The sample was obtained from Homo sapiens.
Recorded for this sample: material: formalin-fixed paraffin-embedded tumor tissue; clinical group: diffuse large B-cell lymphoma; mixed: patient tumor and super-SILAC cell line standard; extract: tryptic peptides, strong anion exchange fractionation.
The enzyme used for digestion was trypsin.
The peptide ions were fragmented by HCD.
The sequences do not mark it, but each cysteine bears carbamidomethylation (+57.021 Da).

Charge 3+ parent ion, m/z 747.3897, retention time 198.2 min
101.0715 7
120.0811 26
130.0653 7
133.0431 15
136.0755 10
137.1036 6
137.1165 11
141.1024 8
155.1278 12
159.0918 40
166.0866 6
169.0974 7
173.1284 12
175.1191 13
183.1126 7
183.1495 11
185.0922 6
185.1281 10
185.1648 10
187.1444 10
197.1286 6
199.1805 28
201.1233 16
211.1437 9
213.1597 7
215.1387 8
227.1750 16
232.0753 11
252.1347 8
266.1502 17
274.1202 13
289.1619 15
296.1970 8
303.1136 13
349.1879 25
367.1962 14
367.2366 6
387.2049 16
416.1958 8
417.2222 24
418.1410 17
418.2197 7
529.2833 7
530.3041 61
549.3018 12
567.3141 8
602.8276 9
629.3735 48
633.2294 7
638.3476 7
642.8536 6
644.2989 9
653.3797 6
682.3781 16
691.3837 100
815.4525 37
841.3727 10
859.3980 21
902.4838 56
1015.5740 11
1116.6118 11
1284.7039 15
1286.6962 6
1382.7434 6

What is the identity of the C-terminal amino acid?
Arginine, i.e. R.

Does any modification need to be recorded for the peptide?
No, none to report.

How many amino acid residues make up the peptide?
A total of 20 residues.

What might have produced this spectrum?
#1 LLCAADSQPPATLSWVLQNR (confidence 99%)

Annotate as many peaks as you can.
175.1191 y1 | 289.1619 y2 | 417.2222 y3 | 530.3041 y4 | 629.3735 y5 | 815.4525 y6 | 902.4838 y7 | 1015.5740 y8 | 1116.6118 y9 | 1284.7039 y11 | 642.8536 y11 2+ | 691.3837 y12 2+ | 227.1750 b2 | 387.2049 b3 | 529.2833 b5 | 859.3980 b8 | 682.3781 y12-H2O 2+ | 199.1805 a2 | 141.1024 PA-CO internal | 169.0974 PA internal | 173.1284 LS-CO internal | 183.1126 LS-H2O internal | 185.1648 VL-CO internal | 187.1444 TL-CO internal | 197.1286 TL-H2O internal | 201.1233 LS internal | 213.1597 VL internal | 215.1387 TL internal | 232.0753 CA internal | 266.1502 PPA internal | 274.1202 LC internal | 303.1136 CAA internal | 367.1962 PPAT internal | 416.1958 LCAA internal | 418.1410 CAAD internal | 567.3141 PPATLS internal | 101.0715 immonium Q | 133.0431 immonium C(cam) | 159.0918 immonium W

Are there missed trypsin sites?
No missed cleavages.

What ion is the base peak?
The m/z 691.3837 peak is y12 2+, meaning the last 12 residues (PPATLSWVLQNR), charge 2+.

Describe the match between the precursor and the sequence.
A theoretical m/z of 747.3879 puts the error at +2.4 ppm.

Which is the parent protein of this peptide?
Sialic acid-binding Ig-like lectin 10 (SIGLEC10, Q96LC7), residues 274 to 293.